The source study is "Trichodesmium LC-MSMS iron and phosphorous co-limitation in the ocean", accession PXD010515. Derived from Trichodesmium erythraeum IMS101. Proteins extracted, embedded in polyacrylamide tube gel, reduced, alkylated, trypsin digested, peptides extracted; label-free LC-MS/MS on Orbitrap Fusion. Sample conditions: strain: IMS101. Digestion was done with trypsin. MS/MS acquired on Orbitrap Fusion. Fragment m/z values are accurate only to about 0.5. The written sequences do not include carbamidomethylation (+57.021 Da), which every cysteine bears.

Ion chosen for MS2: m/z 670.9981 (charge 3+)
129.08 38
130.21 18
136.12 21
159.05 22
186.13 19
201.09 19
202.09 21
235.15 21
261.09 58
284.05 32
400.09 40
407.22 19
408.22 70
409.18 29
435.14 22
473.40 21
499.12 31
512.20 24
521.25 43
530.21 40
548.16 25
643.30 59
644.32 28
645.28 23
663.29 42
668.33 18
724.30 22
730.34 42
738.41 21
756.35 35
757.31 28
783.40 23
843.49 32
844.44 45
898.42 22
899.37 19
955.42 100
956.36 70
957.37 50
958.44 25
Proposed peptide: GGKGDDILSGGVGDDFLFGGK (99%)
Modifications: none
Formula: C88H135N23O31
Error: +1.5 ppm
Cleavages seen: 11 of 20
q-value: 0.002
Organism: Trichodesmium erythraeum
Observed mass: 2009.972 Da
Cleavage: one end was not made by the enzyme
Peak labels: 129.08 (y(1)-H2O); 186.13 (y(2)-H2O); 261.09 (y(3)); 408.22 (y(4)); 512.20 (b(6)-H2O); 521.25 (y(5)); 530.21 (b(6)); 643.30 (b(7)); 644.32 (b(7) isotope); 663.29 (b(15)-H2O^2); 668.33 (y(6)); 738.41 (b(8)-H2O); 756.35 (b(8)); 783.40 (y(7)); 843.49 (b(9)); 898.42 (y(8)); 955.42 (y(9)); 956.36 (y(9) isotope)